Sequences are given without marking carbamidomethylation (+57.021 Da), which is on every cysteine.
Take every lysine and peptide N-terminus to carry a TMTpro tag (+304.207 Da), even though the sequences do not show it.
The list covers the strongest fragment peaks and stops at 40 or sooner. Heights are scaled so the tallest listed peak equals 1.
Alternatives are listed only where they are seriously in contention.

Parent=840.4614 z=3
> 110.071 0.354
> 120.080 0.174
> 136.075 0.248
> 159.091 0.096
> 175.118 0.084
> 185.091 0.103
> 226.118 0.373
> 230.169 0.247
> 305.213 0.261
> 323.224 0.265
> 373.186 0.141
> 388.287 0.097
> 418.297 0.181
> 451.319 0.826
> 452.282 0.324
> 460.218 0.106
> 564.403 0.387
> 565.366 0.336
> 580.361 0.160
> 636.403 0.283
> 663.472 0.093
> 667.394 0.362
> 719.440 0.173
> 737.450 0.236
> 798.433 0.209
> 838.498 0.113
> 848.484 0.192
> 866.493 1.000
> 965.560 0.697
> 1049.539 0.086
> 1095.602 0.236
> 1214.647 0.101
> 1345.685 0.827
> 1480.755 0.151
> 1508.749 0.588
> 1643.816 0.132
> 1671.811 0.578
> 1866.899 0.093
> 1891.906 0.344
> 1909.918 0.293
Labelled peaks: 120.080 (F immonium) | 185.091 (internal-SP) | 226.118 (internal-PQ) | 305.213 (tag ion) | 373.186 (internal-PQF) | 451.319 (y1) | 452.282 (b1) | 460.218 (internal-PQFS) | 565.366 (b2) | 580.361 (y2) | 636.403 (b3) | 667.394 (y3) | 719.440 (b4-H2O) | 737.450 (b4) | 798.433 (y4) | 838.498 (a5) | 848.484 (b5-H2O) | 866.493 (b5) | 965.560 (b6) | 1095.602 (y7)
Ranking:
1. FLATEVPQFSPSLMSEK, probability 0.99
Modified residues: only the fixed ones
Elemental formula: C103[13C]14H185N21[15N]4O33S
Theoretical neutral mass: 2518.3638 Da
Share of listed intensity explained: 55%
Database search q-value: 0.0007
Order taken from the database: P7-S10, P11-L13

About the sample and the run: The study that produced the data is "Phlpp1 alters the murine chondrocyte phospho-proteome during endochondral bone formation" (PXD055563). The material is from Mus musculus. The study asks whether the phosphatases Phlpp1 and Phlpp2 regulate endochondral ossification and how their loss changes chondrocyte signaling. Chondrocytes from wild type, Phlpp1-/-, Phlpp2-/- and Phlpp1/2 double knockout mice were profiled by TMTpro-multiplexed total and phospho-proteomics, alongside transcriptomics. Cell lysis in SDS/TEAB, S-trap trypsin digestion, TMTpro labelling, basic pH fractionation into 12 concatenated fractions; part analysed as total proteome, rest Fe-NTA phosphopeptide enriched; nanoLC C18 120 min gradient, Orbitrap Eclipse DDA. Sample conditions: material: chondrocytes; extract: total protein (unenriched); fraction: 02. The protease here was trypsin.